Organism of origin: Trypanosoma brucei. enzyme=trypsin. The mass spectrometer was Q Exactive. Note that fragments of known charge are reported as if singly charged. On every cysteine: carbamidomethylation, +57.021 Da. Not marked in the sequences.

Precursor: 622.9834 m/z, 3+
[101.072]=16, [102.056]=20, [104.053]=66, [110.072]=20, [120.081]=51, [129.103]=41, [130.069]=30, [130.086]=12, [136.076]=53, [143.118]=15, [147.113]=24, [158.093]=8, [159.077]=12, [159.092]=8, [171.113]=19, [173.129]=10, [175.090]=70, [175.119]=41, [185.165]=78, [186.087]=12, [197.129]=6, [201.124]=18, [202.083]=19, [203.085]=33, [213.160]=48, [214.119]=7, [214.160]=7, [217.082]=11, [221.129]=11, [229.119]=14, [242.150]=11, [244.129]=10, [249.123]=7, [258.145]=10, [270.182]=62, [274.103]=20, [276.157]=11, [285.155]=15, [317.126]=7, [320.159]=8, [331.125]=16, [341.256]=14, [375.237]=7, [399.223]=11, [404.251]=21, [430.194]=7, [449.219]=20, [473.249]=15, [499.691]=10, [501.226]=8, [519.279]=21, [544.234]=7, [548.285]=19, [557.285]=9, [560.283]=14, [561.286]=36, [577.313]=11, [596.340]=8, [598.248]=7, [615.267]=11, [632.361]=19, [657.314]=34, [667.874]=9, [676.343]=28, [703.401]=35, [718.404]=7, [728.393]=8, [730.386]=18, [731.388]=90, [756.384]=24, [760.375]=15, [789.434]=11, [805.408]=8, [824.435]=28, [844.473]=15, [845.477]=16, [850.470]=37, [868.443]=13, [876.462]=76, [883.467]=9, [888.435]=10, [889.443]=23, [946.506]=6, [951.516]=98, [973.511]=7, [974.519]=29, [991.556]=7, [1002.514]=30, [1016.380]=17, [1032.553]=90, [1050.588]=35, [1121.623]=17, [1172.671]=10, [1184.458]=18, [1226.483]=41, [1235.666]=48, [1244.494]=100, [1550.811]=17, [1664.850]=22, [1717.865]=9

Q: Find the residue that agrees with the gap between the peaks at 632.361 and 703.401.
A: Delta = 71.040; match: alanine (A) (residue mass 71.037).

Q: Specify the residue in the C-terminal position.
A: Lysine, symbol K.

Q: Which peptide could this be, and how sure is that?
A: MANSEVNAVTFAIDKEK (prob. 0.99)

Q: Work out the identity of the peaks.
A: 102.056 -> Imm-E; 104.053 -> Imm-M; 120.081 -> Imm-F; 129.103 -> y1-H2O; 130.069 -> y2-NH3++; 130.086 -> y1-NH3; 147.113 -> y1; 175.090 -> a2; 203.085 -> b2; 258.145 -> y2-H2O; 276.157 -> y2; 285.155 -> int VNA; 317.126 -> b3; 320.159 -> int TFA; 331.125 -> int NSE; 404.251 -> y3; 430.194 -> int NSEV; 519.279 -> y4; 632.361 -> y5; 667.874 -> y12++; 703.401 -> y6; 850.470 -> y7; 868.443 -> y16++; 951.516 -> y8; 1050.588 -> y9; 1121.623 -> y10; 1235.666 -> y11; 1550.811 -> y14; 1664.850 -> y15

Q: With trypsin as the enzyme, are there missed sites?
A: Total missed: 1 (after K15).

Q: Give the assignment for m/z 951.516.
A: The ion observed at m/z 951.516 is y8. It represents the last 8 residues (TFAIDKEK), charge 1+.

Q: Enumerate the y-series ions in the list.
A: y1, y2, y3, y4, y5, y6, y7, y8, y9, y10, y11, y12, y14, y15 and y16.

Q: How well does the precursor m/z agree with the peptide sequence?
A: With a calculated m/z of 622.9804, the error comes to +4.8 ppm.